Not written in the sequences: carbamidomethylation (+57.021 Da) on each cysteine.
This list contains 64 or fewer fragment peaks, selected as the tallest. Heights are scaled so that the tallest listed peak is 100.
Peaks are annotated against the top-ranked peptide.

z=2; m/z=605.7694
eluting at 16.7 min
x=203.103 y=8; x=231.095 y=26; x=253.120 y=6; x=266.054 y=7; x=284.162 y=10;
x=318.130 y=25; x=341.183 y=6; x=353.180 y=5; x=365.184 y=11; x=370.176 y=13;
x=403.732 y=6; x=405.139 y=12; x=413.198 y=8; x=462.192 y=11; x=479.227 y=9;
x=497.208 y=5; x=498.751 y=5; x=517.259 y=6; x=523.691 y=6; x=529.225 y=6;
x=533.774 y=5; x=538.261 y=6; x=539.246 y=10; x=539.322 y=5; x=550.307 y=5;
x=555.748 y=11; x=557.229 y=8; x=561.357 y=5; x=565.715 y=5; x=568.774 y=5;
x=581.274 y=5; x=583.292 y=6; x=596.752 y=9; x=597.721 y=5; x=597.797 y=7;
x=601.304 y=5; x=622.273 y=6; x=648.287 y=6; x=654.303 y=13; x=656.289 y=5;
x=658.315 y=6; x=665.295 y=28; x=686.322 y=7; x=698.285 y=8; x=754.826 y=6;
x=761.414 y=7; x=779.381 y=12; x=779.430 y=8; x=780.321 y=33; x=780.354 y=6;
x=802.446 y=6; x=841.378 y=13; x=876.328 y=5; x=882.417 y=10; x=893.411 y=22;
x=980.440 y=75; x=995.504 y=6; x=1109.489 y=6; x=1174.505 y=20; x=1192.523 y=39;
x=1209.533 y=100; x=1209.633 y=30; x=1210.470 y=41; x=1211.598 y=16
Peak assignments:
mz,ion
365.184,y(2)
479.227,y(3)
665.295,y(4)
780.321,y(5)
893.411,y(6)
980.440,y(7)
1109.489,y(8)
231.095,b(2)
318.130,b(3)
462.192,y(3)-NH3
648.287,y(4)-NH3
413.198,b(4)-H2O
203.103,a(2)
596.752,parent-H2O++
Ranked matches: {"TESLDWNW[Dioxidation]K": "90%"}
Modifications: dioxidation on W8
Share of listed intensity explained: 33%
Bond coverage: 7 of 8
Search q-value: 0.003
Protein match: Glycoside hydrolase family 2 sugar binding (Amuc_0290, B2UMS6)
Residues: 30-38
Protein's organism: Akkermansia muciniphila

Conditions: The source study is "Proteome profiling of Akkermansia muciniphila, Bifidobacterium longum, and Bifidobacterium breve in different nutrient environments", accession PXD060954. organism=Akkermansia muciniphila ATCC BAA-835. Sample details: strain: ATCC BAA-835; treatment: monoculture; medium: BHI base medium; material: cell pellet; time: 24 h. Digested with trypsin. Spectra were acquired on timsTOF Pro.